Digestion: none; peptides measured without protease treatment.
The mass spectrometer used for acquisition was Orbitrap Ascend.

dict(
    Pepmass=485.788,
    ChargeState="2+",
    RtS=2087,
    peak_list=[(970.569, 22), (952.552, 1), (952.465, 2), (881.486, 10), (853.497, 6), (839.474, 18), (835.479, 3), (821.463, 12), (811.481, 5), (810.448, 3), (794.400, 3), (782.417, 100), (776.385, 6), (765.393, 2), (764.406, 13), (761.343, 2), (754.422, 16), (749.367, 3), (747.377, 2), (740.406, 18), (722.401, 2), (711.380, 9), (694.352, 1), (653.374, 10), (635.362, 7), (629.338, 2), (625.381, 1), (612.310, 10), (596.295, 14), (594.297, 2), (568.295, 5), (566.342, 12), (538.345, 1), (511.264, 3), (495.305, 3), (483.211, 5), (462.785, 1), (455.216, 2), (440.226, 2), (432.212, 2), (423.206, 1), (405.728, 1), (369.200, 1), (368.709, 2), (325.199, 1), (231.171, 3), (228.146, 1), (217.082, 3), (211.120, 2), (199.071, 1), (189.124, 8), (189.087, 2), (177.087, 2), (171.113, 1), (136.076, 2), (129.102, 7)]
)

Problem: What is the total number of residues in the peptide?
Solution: The peptide is 9 residues long.

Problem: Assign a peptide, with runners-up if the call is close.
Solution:
1. ARPDATKVL [99%]

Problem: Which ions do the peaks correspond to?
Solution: 231.171 (y2) | 228.146 (b2) | 325.199 (b3) | 440.226 (b4) | 511.264 (b5) | 612.310 (b6) | 740.406 (b7) | 839.474 (b8) | 211.120 (b2-NH3) | 594.297 (b6-H2O) | 722.401 (b7-H2O) | 821.463 (b8-H2O) | 811.481 (a8) | 970.569 (precursor)
Looks chimeric with: APRLQSEVA (2+), giving 189.124 (y2) | 566.342 (b5) | 653.374 (b6) | 782.417 (b7) | 881.486 (b8)